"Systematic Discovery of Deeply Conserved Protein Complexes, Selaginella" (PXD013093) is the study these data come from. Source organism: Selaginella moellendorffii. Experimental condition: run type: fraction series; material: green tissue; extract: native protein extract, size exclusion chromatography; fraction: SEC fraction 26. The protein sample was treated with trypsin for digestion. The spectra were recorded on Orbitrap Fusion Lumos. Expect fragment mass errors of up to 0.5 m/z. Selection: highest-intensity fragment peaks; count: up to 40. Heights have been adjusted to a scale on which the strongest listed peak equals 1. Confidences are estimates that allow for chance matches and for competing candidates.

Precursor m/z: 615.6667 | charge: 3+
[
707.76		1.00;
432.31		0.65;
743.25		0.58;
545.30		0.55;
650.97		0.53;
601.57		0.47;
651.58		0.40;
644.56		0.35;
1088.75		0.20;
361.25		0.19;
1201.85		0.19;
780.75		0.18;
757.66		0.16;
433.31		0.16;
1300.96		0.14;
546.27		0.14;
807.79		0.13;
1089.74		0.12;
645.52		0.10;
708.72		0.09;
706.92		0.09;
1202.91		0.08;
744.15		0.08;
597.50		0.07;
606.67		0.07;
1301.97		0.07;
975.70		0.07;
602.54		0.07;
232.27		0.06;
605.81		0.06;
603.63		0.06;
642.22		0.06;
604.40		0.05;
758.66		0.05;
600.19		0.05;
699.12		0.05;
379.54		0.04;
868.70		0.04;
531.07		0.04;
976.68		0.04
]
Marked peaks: 232.27 = y(2); 361.25 = y(3); 432.31 = y(4); 644.56 = y(6); 757.66 = y(7); 379.54 = y(7) 2+; 706.92 = y(14) 2+; 780.75 = y(15) 2+; 975.70 = b(9); 1088.75 = b(10); 1201.85 = b(11); 601.57 = b(11) 2+; 1300.96 = b(12); 650.97 = b(12) 2+; 707.76 = b(13) 2+; 743.25 = b(14) 2+; 807.79 = b(15) 2+; 642.22 = b(12)-H2O 2+; 645.52 = y(6) M+1; 758.66 = y(7) M+1; 976.68 = b(9) M+1; 1089.74 = b(10) M+1; 1202.91 = b(11) M+1; 1301.97 = b(12) M+1
Rank 1: WVFPETGTGIIVLAEGR
Conf.: confident
Modified residues: none
Calculated mass: 1843.9832 Da
From protein: Adenosylhomocysteinase (SELMODRAFT_158886, D8SW83)
Protein positions: 378-394
Protein's organism: Selaginella moellendorffii
Precursor neutral mass: 1843.978 Da
Stretches of unproven order: W1-V2, P4-G9, G16-R17